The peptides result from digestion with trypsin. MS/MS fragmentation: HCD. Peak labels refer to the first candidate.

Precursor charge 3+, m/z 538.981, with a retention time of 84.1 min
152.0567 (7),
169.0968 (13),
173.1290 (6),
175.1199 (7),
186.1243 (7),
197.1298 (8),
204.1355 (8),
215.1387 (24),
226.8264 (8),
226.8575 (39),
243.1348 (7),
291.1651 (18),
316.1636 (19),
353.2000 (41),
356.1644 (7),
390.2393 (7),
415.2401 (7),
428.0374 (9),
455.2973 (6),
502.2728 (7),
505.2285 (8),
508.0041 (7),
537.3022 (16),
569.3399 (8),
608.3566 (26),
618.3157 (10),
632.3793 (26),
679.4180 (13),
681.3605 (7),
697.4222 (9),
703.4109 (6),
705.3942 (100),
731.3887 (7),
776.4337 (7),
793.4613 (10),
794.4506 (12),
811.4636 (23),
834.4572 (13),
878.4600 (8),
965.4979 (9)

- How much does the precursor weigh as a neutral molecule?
  The neutral mass is 1613.921 Da, from (m/z − 1.00728) × 3.

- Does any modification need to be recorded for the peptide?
  No, none to report.

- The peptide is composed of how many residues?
  Residues: 16.

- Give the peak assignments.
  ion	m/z
int(PA)	169.0968
y2-H2O	186.1243
int(VP)	197.1298
y2	204.1355
a2	215.1387
b2	243.1348
y3	291.1651
int(PAF)	316.1636
y7++	353.2000
y4	390.2393
y5	537.3022
b7-H2O	679.4180
b7	697.4222
y7	705.3942
b8-H2O	793.4613
b8-NH3	794.4506
b8	811.4636

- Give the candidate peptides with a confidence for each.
  EIKIAAANVPAFVSGK (confidence 99%)
Looks chimeric with: ISFLIDADGK, 2+, precursor 539.79. Ions: y5 505.2285, y7 731.3887, y8 878.4600, y9 965.4979